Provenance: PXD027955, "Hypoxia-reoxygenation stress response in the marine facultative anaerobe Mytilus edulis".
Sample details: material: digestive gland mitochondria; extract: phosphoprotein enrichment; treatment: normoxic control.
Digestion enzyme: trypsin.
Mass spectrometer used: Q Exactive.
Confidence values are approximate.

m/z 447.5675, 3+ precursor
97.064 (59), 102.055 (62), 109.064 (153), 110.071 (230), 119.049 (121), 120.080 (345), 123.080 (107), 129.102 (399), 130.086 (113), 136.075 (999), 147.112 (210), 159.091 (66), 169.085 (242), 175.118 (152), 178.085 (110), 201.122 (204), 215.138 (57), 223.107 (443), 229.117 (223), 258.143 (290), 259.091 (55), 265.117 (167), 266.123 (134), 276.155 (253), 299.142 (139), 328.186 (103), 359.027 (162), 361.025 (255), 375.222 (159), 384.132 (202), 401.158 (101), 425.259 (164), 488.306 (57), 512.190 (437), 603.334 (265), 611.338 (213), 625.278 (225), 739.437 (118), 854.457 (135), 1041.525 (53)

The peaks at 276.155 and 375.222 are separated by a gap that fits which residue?
A difference of 99.067 is observed; it matches valine (V), residue mass 99.068.

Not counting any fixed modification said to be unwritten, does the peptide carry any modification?
No.

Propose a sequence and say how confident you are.
DMHQILDLVEK
Certainty: firm, 99%

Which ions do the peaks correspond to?
147.112: y1
276.155: y2
375.222: y3
488.306: y4
603.334: y5
384.132: b3
512.190: b4
625.278: b5
129.102: y1-H2O
130.086: y1-NH3
258.143: y2-H2O
328.186: internal DLV
102.055: imm(E)
110.071: imm(H)